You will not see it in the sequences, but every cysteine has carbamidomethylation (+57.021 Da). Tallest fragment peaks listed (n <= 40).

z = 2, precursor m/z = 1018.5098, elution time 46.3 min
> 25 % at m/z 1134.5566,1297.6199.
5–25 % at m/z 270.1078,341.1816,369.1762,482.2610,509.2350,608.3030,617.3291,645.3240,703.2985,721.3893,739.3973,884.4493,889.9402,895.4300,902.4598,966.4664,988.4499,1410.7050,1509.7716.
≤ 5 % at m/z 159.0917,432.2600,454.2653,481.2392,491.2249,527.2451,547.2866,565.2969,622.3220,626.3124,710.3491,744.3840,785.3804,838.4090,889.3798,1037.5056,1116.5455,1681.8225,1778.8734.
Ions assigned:
y(3) 432.2600
y(4) 547.2866
y(5) 710.3491
y(7) 838.4090
y(8) 895.4300
y(9) 966.4664
y(10) 1037.5056
y(11) 1134.5566
y(12) 1297.6199
y(13) 1410.7050
y(14) 1509.7716
y(16) 1681.8225
y(17) 1778.8734
y(17)^2+ 889.9402
b(6) 527.2451
b(7) 626.3124
b(8) 739.3973
b(9) 902.4598
y(11)-18 1116.5455
b(6)-18 509.2350
b(7)-18 608.3030
b(8)-18 721.3893
b(9)-18 884.4493
internal-PGD 270.1078
internal-PGDV 369.1762
internal-PGDVL 482.2610
internal-PGDVLY 645.3240
imm. W 159.0917
Call: VGTPGDVLYPAAGGAYDWVK (prob. 99%)
Formula: C95H138N22O28
Calculated monoisotopic mass: 2035.0051 Da
Cleavages seen: 13 of 19
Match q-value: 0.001
Protein: Peptidase M14 domain-containing protein (NEZAVI_LOCUS11112, A0A9P0MRF5)
Residues: 338-357
Observed mass: 2035.005 Da
Cleavage: one end was not made by the enzyme

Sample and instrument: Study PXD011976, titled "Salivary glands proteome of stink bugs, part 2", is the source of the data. Sample origin: Nezara viridula. Salivary gland proteomes of two phytophagous stink bugs, the invasive brown marmorated stink bug and the native southern green stink bug, were characterised by LC-MS/MS to compare salivary protein functions relevant to plant-insect interactions. This part of the dataset holds the southern green stink bug sample. Sample details: material: salivary glands; sex and stage: mature female; extract: soluble protein extract, trypsin digest. The digest was prepared with trypsin. Note that the instrument was Q Exactive Plus.